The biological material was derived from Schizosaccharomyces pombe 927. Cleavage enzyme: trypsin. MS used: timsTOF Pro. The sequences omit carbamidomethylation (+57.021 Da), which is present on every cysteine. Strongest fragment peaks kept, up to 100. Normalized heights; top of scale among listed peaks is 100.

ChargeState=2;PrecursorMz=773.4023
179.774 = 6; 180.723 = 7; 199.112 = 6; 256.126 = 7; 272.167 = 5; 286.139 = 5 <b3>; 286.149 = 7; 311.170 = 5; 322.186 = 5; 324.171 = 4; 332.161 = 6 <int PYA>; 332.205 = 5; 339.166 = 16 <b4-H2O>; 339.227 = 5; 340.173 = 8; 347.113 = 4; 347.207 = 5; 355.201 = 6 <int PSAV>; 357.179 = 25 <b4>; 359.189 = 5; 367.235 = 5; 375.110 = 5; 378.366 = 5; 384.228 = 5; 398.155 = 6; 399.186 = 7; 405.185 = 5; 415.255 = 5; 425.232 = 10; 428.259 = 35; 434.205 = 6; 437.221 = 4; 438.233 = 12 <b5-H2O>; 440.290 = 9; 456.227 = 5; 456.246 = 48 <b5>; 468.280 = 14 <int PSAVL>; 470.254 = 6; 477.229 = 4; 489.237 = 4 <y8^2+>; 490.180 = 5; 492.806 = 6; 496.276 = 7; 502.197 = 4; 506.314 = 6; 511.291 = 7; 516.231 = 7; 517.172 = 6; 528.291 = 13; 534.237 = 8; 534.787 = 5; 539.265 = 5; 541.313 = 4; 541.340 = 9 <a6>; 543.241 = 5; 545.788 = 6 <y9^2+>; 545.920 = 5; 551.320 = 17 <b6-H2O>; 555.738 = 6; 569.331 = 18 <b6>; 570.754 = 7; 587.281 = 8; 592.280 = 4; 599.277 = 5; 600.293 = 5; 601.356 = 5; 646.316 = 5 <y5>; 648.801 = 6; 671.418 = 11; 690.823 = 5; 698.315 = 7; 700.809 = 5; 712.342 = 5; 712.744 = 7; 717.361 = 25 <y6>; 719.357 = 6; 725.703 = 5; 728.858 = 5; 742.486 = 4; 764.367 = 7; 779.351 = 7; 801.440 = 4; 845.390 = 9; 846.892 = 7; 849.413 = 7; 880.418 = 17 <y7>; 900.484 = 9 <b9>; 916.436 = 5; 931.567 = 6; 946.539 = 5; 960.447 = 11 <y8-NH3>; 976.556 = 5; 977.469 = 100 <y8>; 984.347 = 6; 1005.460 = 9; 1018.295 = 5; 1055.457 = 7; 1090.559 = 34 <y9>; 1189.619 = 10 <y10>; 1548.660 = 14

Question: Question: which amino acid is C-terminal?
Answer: Arginine (R)

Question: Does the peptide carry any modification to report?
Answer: None to report.

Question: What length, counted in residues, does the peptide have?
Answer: Residue count: 14.

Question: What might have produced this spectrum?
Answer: TPSAVLPYAIENDR
Match confidence: very strong

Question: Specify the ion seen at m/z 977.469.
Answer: The ion at m/z 977.469 is y8, corresponding to the last 8 residues (PYAIENDR), charge 1+.